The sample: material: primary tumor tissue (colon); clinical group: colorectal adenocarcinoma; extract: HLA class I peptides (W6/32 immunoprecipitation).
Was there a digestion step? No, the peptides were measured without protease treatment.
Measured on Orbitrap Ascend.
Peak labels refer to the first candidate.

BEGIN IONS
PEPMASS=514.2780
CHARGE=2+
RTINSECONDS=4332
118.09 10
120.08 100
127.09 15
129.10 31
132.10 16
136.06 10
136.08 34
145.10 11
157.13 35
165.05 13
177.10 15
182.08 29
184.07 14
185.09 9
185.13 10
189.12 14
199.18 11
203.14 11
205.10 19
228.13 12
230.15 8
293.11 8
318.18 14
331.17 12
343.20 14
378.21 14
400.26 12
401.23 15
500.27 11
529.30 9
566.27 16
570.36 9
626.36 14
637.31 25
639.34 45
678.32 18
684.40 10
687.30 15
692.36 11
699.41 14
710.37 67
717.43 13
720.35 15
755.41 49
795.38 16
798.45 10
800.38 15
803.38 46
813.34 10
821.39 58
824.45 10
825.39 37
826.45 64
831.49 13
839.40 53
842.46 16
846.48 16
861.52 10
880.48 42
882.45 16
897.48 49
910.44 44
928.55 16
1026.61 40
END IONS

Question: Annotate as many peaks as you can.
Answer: 182.08 [y1]; 639.34 [y5]; 710.37 [y6]; 880.48 [y8]; 205.10 [b2]; 318.18 [b3]; 717.43 [b7]; 846.48 [b8]; 293.11 [y2-H2O]; 692.36 [y6-H2O]; 177.10 [a2]; 343.20 [int(GLAT)]; 400.26 [int(ATKV)]; 120.08 [imm. F]; 136.08 [imm. Y]

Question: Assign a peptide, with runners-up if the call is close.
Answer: FGLATKVEY
Confidence: 0.99

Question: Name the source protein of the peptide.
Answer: Serine/threonine-protein kinase PLK1 (PLK1, P53350), residues 195 to 203.

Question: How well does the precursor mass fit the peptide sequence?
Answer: The error is +2.8 ppm, given a calculated m/z of 514.2766.

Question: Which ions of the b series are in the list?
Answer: b2, b3, b7 and b8.

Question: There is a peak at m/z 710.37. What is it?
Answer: m/z 710.37 = y6; the last 6 residues (ATKVEY), charge 1+.